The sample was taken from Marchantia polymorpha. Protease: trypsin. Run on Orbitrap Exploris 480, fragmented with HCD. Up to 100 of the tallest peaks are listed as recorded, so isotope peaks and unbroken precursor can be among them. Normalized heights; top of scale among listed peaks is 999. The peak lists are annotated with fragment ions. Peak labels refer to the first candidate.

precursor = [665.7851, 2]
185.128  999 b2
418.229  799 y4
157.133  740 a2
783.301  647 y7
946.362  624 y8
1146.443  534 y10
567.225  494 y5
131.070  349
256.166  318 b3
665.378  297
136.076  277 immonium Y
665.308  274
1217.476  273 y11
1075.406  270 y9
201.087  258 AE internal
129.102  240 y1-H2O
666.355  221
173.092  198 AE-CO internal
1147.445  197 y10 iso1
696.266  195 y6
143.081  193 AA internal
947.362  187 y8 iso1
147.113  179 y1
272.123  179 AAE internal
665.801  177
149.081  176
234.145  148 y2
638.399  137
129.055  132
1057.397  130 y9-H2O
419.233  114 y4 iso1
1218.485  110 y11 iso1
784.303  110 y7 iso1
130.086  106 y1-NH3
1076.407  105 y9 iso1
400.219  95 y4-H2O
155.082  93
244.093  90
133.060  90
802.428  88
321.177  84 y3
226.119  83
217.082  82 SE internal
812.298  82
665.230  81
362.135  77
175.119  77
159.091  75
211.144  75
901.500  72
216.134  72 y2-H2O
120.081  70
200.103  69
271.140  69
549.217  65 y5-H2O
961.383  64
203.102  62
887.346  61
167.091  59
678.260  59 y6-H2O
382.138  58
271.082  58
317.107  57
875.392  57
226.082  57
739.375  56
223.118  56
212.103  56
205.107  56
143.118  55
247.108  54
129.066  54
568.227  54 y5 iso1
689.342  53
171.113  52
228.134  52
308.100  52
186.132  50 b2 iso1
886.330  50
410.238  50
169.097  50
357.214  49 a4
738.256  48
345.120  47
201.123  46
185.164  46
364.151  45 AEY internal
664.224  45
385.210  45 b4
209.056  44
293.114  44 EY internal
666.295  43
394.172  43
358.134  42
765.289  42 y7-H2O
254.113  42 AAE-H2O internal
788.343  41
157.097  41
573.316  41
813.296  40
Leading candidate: IAAEYSEC(mmts)PSSK (confidence 99%)
Modifications: methylthio (MMTS) blocking on C8
Formula: C55H87N13O21S2
Calculated mass: 1329.5581 Da
Precursor mass error: -1.8 ppm
Explained intensity: 66%
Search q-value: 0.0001